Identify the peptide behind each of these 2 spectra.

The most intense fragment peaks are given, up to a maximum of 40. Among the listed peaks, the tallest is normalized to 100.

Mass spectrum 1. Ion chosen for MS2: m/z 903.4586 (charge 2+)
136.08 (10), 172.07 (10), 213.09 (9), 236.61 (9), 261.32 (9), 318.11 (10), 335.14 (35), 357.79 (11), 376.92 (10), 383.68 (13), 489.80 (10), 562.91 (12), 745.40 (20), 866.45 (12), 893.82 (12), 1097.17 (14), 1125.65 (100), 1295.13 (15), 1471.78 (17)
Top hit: NGYSC[+57.0215]VPVALAEGLDIK [probable]
Molecular formula: C79H128N20O26S
Error: -0.2 ppm
Assigned peaks:
ion	m/z
y11	1125.65
b3	335.14
y7	745.40
y14	1471.78
imm. Y	136.08
b2	172.07
b3-17	318.11

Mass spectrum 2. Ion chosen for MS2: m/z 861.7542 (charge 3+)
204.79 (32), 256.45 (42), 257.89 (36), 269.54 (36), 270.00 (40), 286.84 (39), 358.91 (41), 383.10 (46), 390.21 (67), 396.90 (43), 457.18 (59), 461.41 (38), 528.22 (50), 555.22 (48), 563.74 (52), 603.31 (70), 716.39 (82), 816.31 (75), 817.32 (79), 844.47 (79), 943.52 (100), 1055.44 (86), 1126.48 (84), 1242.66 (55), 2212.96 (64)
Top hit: [+42.0106]-AGGHC[+57.0215]GSFPAAAAGSGEIVQLNVGGTR [probable]
Molecular formula: C108H171N35O37S
Error: +4.3 ppm
Assigned peaks:
ion	m/z
y9	943.52
b11	1055.44
b12	1126.48
y7	716.39
b8 13C	817.32
y8	844.47
b8	816.31
y6	603.31
y4	390.21
b9(2+)	457.18
y12	1242.66
b12(2+)	563.74
b11(2+)	528.22

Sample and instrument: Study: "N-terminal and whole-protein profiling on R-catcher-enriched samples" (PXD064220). Sample from Homo sapiens. Proteins were subjected to digestion with trypsin. Note that the data were acquired on Q Exactive with HCD fragmentation.